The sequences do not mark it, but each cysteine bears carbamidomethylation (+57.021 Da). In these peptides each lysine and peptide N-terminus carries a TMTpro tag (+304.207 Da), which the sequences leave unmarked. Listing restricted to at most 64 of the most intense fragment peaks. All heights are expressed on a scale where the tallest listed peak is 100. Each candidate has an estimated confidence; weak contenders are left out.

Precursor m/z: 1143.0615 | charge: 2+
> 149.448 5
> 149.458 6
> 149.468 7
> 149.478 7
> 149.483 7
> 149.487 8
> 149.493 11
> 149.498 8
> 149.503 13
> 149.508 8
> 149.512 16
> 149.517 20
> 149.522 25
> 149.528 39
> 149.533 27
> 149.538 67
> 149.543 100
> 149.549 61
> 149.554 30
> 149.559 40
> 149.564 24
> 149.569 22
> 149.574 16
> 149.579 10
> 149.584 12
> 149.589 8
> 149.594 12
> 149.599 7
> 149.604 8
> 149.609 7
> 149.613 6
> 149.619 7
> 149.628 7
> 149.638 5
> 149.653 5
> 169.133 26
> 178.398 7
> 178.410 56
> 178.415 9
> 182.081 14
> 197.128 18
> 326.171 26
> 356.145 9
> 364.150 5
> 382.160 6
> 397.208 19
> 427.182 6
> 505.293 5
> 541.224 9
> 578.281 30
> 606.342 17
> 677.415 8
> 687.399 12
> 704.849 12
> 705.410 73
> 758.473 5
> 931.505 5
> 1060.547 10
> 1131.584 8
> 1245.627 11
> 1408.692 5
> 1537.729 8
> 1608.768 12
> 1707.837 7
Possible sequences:
#1 AETVPEEANYEAVPVEAY | 0.99
PTMs: only the fixed ones
Calculated monoisotopic mass: 2284.1072 Da
Mass error: +0.6 ppm
Explained intensity: 28%
Cleavages seen: 13 of 17
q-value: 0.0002
From protein: G-patch domain and KOW motifs-containing protein (GPKOW, Q92917)
Location: 150-167
Cleavage: one end was not made by the enzyme
Residues whose order the peaks leave open: A1-E2, P5-E6, P14-V15, E16-A17
What each peak is: 182.081 y1 | 326.171 internal-VPE | 356.145 internal-PEE | 364.150 y3-H2O | 382.160 y3 | 397.208 internal-EAVP | 427.182 internal-PEEA | 505.293 b2 | 541.224 internal-PEEAN | 578.281 y5 | 606.342 b3 | 677.415 a4 | 687.399 b4-H2O | 705.410 b4 | 931.505 b6 | 1060.547 b7 | 1131.584 b8 | 1245.627 b9 | 1408.692 b10 | 1537.729 b11 | 1608.768 b12 | 1707.837 b13

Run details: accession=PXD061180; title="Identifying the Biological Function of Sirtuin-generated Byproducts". The biological material was derived from Homo sapiens. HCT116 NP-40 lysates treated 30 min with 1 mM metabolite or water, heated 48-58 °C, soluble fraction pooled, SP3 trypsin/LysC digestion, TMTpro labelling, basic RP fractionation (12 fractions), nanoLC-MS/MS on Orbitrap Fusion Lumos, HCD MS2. Recorded for this sample: strain: HCT116; material: cell lysate; extract: soluble fraction after 48-58 °C heat gradient; multiplexed treatments: water control, O-acetyl-ADP-ribose, ADP-ribose, nicotinamide, NAD, AMP (1 mM each). The peptides result from digestion with trypsin. MS instrument: Orbitrap Fusion Lumos | fragmentation: HCD.